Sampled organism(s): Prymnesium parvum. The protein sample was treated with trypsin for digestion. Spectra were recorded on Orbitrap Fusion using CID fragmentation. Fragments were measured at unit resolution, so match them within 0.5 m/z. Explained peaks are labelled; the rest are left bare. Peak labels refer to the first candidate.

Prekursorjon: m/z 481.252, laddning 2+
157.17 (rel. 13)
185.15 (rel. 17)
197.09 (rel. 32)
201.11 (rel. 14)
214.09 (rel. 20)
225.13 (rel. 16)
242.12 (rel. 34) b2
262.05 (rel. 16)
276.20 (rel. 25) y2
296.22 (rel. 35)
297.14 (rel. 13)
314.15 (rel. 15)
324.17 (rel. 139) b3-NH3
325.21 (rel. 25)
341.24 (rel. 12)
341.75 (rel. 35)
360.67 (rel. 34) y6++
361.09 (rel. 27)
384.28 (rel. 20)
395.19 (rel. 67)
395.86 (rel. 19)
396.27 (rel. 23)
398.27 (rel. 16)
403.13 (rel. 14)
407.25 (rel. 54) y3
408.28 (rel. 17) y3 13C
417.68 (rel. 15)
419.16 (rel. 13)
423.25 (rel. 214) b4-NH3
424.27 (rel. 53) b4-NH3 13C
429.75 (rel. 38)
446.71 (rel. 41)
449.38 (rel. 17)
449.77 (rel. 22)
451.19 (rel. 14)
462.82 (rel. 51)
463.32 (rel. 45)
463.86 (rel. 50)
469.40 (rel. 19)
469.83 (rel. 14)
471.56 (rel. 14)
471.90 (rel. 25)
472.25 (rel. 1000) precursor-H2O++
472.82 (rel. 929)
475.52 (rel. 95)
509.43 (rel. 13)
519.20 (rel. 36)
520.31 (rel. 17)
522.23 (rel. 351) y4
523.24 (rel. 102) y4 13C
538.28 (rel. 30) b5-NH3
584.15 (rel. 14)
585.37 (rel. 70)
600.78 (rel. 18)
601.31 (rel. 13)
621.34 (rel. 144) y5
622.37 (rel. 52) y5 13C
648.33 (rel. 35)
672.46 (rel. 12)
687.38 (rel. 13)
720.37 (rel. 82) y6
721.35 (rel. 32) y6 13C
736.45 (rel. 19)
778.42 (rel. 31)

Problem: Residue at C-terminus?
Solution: K, lysine.

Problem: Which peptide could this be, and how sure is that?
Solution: QLVVDMEK [99%]

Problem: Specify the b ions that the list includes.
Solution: b2.

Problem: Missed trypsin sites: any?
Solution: Zero missed sites.

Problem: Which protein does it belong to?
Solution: aspartate--tRNA ligase (AB1Y20_013434, A0AB34II90), residues 515 to 522.